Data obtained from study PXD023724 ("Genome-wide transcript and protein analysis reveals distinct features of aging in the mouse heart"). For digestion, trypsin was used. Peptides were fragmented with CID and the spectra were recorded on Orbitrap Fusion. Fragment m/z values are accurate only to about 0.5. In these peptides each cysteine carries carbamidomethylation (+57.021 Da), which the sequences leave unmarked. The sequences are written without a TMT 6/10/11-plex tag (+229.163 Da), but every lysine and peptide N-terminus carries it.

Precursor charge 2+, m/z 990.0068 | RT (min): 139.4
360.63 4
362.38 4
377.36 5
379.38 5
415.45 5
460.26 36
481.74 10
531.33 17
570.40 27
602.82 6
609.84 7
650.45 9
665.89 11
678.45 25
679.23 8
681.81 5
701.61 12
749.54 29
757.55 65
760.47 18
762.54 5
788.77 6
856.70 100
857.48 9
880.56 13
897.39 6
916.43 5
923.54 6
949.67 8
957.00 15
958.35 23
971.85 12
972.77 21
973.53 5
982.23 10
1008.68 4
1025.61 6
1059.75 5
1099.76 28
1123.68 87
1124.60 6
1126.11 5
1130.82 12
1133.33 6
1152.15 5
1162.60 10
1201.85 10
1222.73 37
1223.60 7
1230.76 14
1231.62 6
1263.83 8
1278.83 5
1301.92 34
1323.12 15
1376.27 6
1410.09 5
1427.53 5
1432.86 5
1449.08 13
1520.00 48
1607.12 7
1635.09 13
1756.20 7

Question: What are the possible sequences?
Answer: DDAFAMQDVPLSSVVR
Confidence: 0.99
Could also be: none

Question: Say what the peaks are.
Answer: 460.26 = b2 or y4; 531.33 = b3; 650.45 = a4; 678.45 = b4; 749.54 = b5; 757.55 = y7; 760.47 = y14(2+); 856.70 = y8; 880.56 = b6; 971.85 = y9; 1008.68 = b7; 1099.76 = y10; 1123.68 = b8; 1124.60 = b8 13C; 1222.73 = b9; 1223.60 = b9 13C; 1230.76 = y11; 1231.62 = y11 13C; 1301.92 = y12; 1432.86 = b11; 1449.08 = y13; 1520.00 = y14; 1607.12 = b13; 1635.09 = y15

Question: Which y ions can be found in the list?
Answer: y7, y8, y9, y10, y11, y12, y13, y14 and y15.

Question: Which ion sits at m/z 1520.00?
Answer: m/z 1520.00 is assigned as y14, that is, the last 14 residues (AFAMQDVPLSSVVR), charge 1+.

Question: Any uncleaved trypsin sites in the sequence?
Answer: None present.